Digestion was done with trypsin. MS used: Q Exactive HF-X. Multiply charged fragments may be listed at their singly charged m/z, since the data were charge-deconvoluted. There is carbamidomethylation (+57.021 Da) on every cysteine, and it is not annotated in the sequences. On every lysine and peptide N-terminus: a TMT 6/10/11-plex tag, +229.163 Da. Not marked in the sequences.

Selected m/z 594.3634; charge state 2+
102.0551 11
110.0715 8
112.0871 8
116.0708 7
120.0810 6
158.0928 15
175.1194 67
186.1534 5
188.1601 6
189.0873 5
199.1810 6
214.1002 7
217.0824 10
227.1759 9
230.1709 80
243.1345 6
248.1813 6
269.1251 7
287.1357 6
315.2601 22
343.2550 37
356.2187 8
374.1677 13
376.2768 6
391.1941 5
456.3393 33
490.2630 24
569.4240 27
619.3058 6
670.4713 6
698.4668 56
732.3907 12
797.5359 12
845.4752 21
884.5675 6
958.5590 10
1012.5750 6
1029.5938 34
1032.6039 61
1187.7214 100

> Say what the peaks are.
175.12 is y1; 391.19 is y3; 490.26 is y4; 619.31 is y5; 732.39 is y6; 845.48 is y7; 343.26 is b1; 456.34 is b2; 569.42 is b3; 698.47 is b4; 797.54 is b5; 884.57 is b6; 158.09 is y1-NH3; 287.14 is y2-NH3; 374.17 is y3-NH3; 315.26 is a1; 670.47 is a4; 1187.72 is p; 189.09 is SE-CO internal; 199.18 is LL-CO internal; 217.08 is SE internal; 227.18 is LL internal; 243.13 is LE internal; 356.22 is LLE internal; 102.06 is E immonium; 112.09 is R-NH3 immonium; 230.17 is whole tag

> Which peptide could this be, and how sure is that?
LLLEVSER
Probability correct: 0.99

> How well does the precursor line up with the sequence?
theoretical_mz=594.3635; error=-0.2 ppm.